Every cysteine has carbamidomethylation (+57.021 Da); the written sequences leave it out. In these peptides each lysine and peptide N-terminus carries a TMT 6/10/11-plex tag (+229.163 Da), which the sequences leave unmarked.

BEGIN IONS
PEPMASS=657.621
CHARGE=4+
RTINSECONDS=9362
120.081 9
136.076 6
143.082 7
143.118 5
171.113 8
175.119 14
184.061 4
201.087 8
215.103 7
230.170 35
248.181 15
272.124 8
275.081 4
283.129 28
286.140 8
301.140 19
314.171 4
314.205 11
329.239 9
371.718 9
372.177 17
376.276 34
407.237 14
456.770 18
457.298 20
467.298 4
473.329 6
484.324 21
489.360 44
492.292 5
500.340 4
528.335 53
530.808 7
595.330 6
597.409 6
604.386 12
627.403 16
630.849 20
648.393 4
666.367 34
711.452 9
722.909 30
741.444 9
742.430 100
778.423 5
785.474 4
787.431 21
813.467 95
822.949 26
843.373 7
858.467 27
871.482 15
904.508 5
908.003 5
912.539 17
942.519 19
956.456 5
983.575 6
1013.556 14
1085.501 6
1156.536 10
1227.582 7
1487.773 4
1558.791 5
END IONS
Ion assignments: {"y1": 376.276, "y2": 489.360, "y3": 604.386, "y4": 741.444, "y5": 904.508, "y6^2": 530.808, "y7^2": 595.330, "y8^2": 630.849, "y9^2": 666.367, "y10^2": 722.909, "y11^2": 787.431, "y12^2": 822.949, "y13^2": 858.467, "y14^2": 908.003, "b1": 329.239, "b2": 457.298, "b3": 528.335, "b4": 627.403, "b5": 742.430, "b6": 813.467, "b7": 912.539, "b8": 983.575, "y11-H2O^2": 778.423, "a3": 500.340, "a6": 785.474, "internal AA": 143.082, "internal AV-CO": 143.118, "internal AV": 171.113, "internal AE": 201.087, "internal VD": 215.103, "internal AAE": 272.124, "internal AVD": 286.140, "internal AEL": 314.171, "immonium Y": 136.076, "whole tag": 230.170}
Assignment: VQAVDAVAAELAAERYHDIK [99%]
Modifications: only the fixed ones
Monoisotopic mass: 2626.4484 Da
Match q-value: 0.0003
Protein match: Spectrin beta chain, non-erythrocytic 2 (SPTBN2, O15020)
Organism: Homo sapiens
Precursor neutral mass: 2626.455 Da
Order not shown by the fragments: none

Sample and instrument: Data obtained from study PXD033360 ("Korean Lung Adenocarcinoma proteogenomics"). The sample under study is from Homo sapiens. Conditions of this sample: material: lung tissue; clinical group: never-smoker lung adenocarcinoma without EGFR or ALK alteration; extract: tryptic peptides, high-pH reversed-phase fraction, global proteome; fraction: 15. Cleavage enzyme: trypsin. Mass spectrometer Q Exactive, fragmentation HCD.